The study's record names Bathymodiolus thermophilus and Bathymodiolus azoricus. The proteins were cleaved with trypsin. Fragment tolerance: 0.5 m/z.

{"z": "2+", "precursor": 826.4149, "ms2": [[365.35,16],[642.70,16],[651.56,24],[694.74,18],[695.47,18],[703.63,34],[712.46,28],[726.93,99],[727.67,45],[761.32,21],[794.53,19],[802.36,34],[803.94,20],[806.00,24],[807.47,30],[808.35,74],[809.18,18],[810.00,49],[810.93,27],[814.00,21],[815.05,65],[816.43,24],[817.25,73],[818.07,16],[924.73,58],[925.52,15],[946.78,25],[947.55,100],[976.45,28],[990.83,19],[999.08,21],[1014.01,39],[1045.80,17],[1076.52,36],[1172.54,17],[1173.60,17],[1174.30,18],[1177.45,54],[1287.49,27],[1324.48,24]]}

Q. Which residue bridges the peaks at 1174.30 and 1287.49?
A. The difference is 113.19, which corresponds to leucine or isoleucine (L/I), residue mass 113.08.

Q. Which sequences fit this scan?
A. IDVFTEDPEGAIFAK (near certain, 99%)

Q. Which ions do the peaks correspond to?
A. y3 = 365.35 | y13²⁺ = 712.46 | precursor-H2O²⁺ = 817.25 | y9 = 947.55 | y10 = 1076.52 | b11 = 1174.30 | y11 = 1177.45 | b12 = 1287.49 | y12 = 1324.48

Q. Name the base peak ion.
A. m/z 947.55: y9, the last 9 residues (DPEGAIFAK), charge 1+.

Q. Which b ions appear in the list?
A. b11 and b12.

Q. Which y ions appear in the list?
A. y3, y9, y10, y11, y12 and y13.